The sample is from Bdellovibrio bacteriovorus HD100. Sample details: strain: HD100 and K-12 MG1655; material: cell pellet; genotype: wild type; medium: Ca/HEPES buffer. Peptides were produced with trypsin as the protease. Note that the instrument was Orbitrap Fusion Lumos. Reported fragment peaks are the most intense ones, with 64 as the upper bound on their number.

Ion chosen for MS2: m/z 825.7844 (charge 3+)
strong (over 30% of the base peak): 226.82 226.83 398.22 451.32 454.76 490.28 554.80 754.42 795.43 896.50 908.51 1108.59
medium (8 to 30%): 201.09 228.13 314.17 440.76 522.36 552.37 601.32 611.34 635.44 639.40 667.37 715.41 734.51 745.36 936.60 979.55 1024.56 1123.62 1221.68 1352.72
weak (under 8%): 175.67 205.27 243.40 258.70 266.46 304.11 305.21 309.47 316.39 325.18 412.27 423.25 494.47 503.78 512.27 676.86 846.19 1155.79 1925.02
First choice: (+304.21)-FSQQIAELMVQAADSTK(+304.21)
Confidence: firm
Modifications: a TMTpro tag on the N-terminus and a TMTpro tag on K17; Molecular formula: C96[13C]14H181N23[15N]4O34S; Theoretical neutral mass: 2474.3336 Da; Precursor mass error: -0.9 ppm; Backbone bonds with an ion: 13 of 16; Measured neutral mass: 2474.331 Da
Ions assigned: 305.21 cleaved tag | 314.17 int. IAE | 451.32 y1 | 503.78 y7-H2O++ | 552.37 y2 | 639.40 y3 | 667.37 b3 | 754.42 y4 | 795.43 b4 | 896.50 y6 | 908.51 b5 | 979.55 b6 | 1024.56 y7 | 1108.59 b7 | 1123.62 y8 | 1221.68 b8 | 1352.72 b9